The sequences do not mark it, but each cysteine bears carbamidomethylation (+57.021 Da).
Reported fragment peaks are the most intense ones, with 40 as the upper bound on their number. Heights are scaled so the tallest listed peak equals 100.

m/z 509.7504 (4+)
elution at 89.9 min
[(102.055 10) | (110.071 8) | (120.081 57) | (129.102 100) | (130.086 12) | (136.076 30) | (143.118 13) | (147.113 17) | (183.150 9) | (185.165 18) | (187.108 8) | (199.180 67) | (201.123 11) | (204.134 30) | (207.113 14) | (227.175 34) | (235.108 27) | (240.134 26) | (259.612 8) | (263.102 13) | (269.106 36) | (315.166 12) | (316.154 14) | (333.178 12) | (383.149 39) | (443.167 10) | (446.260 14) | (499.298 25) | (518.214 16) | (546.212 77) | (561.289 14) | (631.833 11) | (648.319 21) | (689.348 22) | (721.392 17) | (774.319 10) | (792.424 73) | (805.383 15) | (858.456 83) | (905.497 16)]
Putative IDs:
1) MHNYLDFEKPISDLEGK, confident
Theoretical neutral mass: 2034.9721 Da
Explained intensity: 67%
Bonds covered: 12 of 16
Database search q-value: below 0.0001
Precursor neutral mass: 2034.972 Da
Residues whose order the peaks leave open: M1-H2, F7-K9, P10-I11
Identified fragments:
147.11  y(1)+
204.13  y(2)+
333.18  y(3)+
446.26  y(4)+
561.29  y(5)+
648.32  y(6)+
858.46  y(8)+
631.83  y(11)++
689.35  y(12)++
269.11  b(2)+
383.15  b(3)+
546.21  b(4)+
774.32  b(6)+
129.10  y(1)-H2O+
130.09  y(1)-NH3+
187.11  y(2)-NH3+
315.17  y(3)-H2O+
316.15  y(3)-NH3+
518.21  a(4)+
201.12  int. IS
235.11  int. DF-CO
263.10  int. DF
102.06  immonium E
110.07  immonium H
120.08  immonium F
136.08  immonium Y

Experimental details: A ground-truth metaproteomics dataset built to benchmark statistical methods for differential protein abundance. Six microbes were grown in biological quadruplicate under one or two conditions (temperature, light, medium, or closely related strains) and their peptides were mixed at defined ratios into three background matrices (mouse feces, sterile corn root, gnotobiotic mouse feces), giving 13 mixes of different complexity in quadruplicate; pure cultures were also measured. Digestion protease: trypsin. Precursors were fragmented using HCD; instrument: Orbitrap Exploris 480.